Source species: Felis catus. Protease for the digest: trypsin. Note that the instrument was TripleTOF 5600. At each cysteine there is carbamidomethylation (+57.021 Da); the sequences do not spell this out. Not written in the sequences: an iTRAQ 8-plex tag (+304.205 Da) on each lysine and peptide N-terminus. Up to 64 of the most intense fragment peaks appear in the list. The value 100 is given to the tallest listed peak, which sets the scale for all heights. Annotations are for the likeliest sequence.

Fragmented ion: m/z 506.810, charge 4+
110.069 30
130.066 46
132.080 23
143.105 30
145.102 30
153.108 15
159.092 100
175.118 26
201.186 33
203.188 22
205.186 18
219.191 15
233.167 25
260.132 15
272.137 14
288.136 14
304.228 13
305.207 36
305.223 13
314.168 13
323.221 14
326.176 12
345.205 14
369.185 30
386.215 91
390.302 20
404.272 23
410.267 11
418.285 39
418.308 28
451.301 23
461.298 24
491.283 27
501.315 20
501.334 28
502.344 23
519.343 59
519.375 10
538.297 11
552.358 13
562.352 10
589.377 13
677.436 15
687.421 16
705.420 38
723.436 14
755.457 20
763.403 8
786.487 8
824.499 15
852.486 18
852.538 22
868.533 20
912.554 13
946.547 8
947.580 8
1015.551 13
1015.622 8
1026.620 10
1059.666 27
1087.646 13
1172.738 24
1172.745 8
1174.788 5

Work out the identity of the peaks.
175.118 y1, 386.215 y4, 1059.666 y7, 1172.745 y8, 519.343 b2, 705.420 b3, 852.486 b4, 868.533 b9++, 272.137 y3-NH3, 369.185 y4-NH3, 501.334 b2-H2O, 687.421 b3-H2O, 390.302 a1, 677.436 a3, 824.499 a4, 159.092 imm. W

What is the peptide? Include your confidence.
LTWFLLQKPGGR
Assignment confidence: 99%
Other candidates: nothing close